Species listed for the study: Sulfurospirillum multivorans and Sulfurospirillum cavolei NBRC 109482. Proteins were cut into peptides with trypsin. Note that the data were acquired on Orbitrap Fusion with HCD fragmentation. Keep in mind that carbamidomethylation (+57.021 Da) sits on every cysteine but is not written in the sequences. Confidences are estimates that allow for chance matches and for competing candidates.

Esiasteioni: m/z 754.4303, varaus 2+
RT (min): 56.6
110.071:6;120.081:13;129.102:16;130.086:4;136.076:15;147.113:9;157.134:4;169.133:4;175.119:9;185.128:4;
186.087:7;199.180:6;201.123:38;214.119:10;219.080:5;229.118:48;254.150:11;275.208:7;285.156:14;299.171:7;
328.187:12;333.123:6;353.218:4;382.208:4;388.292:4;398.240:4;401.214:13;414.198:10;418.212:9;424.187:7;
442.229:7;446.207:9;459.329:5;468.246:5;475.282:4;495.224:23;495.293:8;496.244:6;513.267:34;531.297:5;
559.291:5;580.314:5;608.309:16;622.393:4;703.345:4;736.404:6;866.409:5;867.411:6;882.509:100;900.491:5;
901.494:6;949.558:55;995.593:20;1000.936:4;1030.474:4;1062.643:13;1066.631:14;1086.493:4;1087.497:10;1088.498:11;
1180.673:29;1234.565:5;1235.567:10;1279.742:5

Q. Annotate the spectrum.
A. y_1 = 147.113 | y_2 = 275.208 | y_3 = 388.292 | y_4 = 459.329 | y_5 = 622.393 | y_7 = 882.509 | y_8 = 995.593 | y_9 = 1066.631 | y_10 = 1180.673 | y_11 = 1279.742 | b_2 = 229.118 | b_3 = 328.187 | b_4 = 442.229 | b_5 = 513.267 | y_1-H2O = 129.102 | y_1-NH3 = 130.086 | b_5-NH3 = 496.244 | a_2 = 201.123 | int. AI-CO = 157.134 | int. AI = 185.128 | int. NA = 186.087 | int. VN = 214.119 | int. VNA = 285.156 | int. NAI = 299.171 | int. LVNA = 398.240 | int. PYY = 424.187 | int. PYYA = 495.224 | int. PYYAI = 608.309 | int. PYYAIK = 736.404 | Y immonium = 136.076

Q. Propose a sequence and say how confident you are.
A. DLVNAIPYYAIKK
Est. probability: 99%
Other possibilities: nothing close

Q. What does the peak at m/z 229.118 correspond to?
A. The identity of the m/z 229.118 peak is b_2: the first 2 residues (DL), charge 1+.

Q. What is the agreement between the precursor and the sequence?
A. m/z calculated: 754.4296. Resulting error: +0.9 ppm.